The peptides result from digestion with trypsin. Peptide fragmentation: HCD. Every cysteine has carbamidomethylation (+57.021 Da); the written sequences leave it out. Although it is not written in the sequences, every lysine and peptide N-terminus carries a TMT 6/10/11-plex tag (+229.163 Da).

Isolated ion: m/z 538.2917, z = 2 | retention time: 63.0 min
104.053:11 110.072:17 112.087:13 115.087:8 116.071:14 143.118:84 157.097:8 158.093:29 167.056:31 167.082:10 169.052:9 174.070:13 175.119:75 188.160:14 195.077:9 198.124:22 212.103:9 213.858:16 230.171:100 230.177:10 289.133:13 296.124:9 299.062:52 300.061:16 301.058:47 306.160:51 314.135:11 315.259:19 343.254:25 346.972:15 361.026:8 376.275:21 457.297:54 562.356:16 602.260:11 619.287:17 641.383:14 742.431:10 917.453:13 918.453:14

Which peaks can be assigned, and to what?
175.119: y1
306.160: y2
619.287: y5
343.254: b1
457.297: b2
641.383: b4
158.093: y1-NH3
289.133: y2-NH3
602.260: y5-NH3
315.259: a1
296.124: int. PSE-H2O
314.135: int. PSE
104.053: imm. M
112.087: imm. R-NH3
230.171: cleaved tag

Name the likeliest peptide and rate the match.
LNPSEMR
Chance of being right: 99%

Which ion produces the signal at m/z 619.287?
m/z 619.287 is assigned as y5, that is, the last 5 residues (PSEMR), charge 1+.

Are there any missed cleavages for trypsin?
None present.

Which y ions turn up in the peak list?
y1, y2 and y5.